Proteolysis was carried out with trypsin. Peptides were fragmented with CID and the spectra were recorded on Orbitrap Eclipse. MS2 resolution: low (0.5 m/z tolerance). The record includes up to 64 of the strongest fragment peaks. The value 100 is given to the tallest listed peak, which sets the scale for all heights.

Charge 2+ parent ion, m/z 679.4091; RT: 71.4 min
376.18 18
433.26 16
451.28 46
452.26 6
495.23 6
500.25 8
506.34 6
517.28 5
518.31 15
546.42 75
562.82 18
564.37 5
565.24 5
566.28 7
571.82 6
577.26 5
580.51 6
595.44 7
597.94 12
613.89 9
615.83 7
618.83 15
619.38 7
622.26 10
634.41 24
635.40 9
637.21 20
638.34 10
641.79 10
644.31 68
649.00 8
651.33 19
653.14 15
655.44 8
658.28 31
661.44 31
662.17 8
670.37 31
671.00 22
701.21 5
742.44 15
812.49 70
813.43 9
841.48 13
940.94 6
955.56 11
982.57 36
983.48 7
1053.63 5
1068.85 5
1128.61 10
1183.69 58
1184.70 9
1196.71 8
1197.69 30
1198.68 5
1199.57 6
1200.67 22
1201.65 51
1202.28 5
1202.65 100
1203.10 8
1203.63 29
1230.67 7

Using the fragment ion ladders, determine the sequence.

The uncharged mass of the precursor at m/z 679.4091 (2+) is 1356.804 Da.

y series read C-terminus first; origin at water plus a proton (19.018):
y 517.28: +498.26 = a gap that this step does not resolve
y 812.49: +295.21 = a gap that this step does not resolve
y 982.57: +170.08 = tentatively A + V, or G + L/I, order unknown
Going from the last y ion to the whole peptide (MH+): 375.24 = A with the terminal +304.21

b fragments, read from the N-terminus, starting with one proton (1.007):
b1 376.18: +375.17 = A with the terminal +304.21
b2 433.26: +57.08 = G
b3 546.42: +113.16 = L/I
b5 742.44: +196.02 = tentatively P + V, order unknown
b6 841.48: +99.04 = V
b7 955.56: +114.08 = N
b9 1183.69: +228.13 = tentatively D + L/I, or E + V, or M + P, or N + N, order unknown
From: last b ion; to: whole peptide (MH+ - H2O); difference: 156.11 = R

Together the steps give [TMTpro]-AGL(196.02 Da)VN(228.13 Da)R, with each open stretch written as its mass. Leu and Ile weigh the same, so both are written L.

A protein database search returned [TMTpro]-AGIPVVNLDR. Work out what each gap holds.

PV accounts for the 196.02 gap (calc. 196.121).
LD accounts for the 228.13 gap (calc. 228.111).
Whole peptide: calculated 1356.805 Da, measured 1356.804.

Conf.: almost certain
Matched peaks: [(376.18, "b1"), (433.26, "b2"), (500.25, "y4-17"), (517.28, "y4"), (518.31, "a3"), (546.42, "b3"), (670.37, "precursor-18^2+"), (742.44, "b5"), (812.49, "y7"), (813.43, "y7 iso1"), (841.48, "b6"), (955.56, "b7"), (982.57, "y9"), (983.48, "y9 iso1"), (1183.69, "b9"), (1184.70, "b9 iso1")]